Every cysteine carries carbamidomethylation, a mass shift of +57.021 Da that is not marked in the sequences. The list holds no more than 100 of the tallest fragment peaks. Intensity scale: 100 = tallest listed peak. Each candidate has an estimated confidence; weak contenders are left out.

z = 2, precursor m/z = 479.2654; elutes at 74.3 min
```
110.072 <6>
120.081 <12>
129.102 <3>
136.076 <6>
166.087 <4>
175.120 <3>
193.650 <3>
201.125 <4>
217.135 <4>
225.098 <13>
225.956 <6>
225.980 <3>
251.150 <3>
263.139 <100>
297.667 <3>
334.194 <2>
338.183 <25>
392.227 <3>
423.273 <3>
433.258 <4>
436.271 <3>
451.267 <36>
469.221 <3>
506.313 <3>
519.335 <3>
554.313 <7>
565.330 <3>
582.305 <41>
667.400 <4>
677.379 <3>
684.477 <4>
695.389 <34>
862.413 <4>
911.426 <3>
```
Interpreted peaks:
166.09,y1 +F
263.14,y2 +P
225.10,b2 +SH
338.18,b3 +L
451.27,b4 +L
582.31,b5 +M
695.39,b6 +L
433.26,b4-H2O
217.14,b4-H2O²⁺
677.38,b6-H2O
423.27,a4
554.31,a5
667.40,a6
251.15,int HL
110.07,Imm-H
120.08,Imm-F
Potential peptides:
1. SHLLMLPF	99%
Mods: none | Theoretical neutral mass: 956.5154 Da | Intensity explained: 84% | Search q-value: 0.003 | Precursor neutral mass: 956.516 Da | Order not shown by the fragments: S1-H2

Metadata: This sample is of Scophthalmus maximus origin. Sample details: material: liver lipid droplets; time: 48 hours post-injection; treatment: PBS injection (control). The protease used was trypsin. Acquisition: HCD on Q Exactive HF.